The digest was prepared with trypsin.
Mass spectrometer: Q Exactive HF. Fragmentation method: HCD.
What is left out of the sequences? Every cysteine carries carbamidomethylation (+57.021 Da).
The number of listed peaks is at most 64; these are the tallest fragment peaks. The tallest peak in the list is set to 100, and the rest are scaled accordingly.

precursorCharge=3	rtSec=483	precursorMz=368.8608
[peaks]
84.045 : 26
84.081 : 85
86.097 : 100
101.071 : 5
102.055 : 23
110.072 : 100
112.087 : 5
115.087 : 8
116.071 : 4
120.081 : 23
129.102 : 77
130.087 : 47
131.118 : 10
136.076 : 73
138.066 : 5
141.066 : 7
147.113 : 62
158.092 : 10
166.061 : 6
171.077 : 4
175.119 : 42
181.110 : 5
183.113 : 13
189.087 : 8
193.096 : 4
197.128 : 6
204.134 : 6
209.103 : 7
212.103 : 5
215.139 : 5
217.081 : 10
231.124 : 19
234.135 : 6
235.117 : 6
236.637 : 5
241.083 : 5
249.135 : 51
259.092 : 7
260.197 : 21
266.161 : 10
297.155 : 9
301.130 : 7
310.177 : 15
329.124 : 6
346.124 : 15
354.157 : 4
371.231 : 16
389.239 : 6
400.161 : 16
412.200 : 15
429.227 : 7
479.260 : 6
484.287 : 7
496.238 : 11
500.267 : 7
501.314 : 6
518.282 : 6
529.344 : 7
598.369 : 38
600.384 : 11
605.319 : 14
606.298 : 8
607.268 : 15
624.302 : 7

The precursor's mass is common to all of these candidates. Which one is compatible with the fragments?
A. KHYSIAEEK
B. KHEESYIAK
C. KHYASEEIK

It is C, KHYASEEIK.

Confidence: firm
Annotation: 147.11 is y1, 260.20 is y2, 389.24 is y3, 518.28 is y4, 605.32 is y5, 266.16 is b2, 429.23 is b3, 500.27 is b4, 129.10 is y1-H2O, 130.09 is y1-NH3, 371.23 is y3-H2O, 249.14 is b2-NH3, 412.20 is b3-NH3, 189.09 is int SE-CO, 217.08 is int SE, 241.08 is int EE-H2O, 259.09 is int EE, 301.13 is int HY, 346.12 is int SEE, 84.05 is immonium E-H2O, 84.08 is immonium K-NH3, 86.10 is immonium L/I, 102.06 is immonium E, 110.07 is immonium H, 136.08 is immonium Y